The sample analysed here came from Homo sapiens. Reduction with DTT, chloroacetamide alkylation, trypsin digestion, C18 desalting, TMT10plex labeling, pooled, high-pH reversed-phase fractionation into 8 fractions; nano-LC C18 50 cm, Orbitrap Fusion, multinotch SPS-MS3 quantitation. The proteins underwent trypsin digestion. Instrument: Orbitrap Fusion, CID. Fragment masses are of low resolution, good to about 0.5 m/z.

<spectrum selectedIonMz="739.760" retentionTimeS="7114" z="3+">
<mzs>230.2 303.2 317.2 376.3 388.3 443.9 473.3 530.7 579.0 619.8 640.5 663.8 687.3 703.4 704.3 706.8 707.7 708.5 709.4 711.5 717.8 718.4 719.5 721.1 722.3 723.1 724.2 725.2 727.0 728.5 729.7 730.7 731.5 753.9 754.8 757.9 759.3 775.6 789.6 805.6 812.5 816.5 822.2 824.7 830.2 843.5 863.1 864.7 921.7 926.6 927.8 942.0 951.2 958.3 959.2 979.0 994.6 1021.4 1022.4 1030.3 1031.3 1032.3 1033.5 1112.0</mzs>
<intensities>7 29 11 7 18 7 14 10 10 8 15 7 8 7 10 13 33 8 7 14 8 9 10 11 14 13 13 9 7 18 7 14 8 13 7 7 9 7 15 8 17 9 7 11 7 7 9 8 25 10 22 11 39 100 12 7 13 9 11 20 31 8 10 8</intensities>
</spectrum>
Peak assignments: 958.3 is b14(2+), 951.2 is y16(2+), 303.2 is y3, 388.3 is y5(2+), 812.5 is b6, 789.6 is y13(2+), 640.5 is b4, 722.3 is b12(2+), 711.5 is b5, 753.9 is y12(2+), 1022.4 is b16(2+), 317.2 is b1, 530.7 is y8(2+), 619.8 is b10-H2O(2+), 775.6 is y5, 703.4 is y11(2+)
Top candidate: (tmt)-SPLIATPTFVADK(tmt)DGAR
Chance of being right: 0.99
Other candidates: none
Chemical formula: C94[13C]8H167N23[15N]2O29
Calculated monoisotopic mass: 2216.2571 Da
Bond coverage: 8 of 16
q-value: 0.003
Source protein: Nuclear receptor subfamily 2 group C member 2 (NR2C2, P49116)
Position in protein: 219-235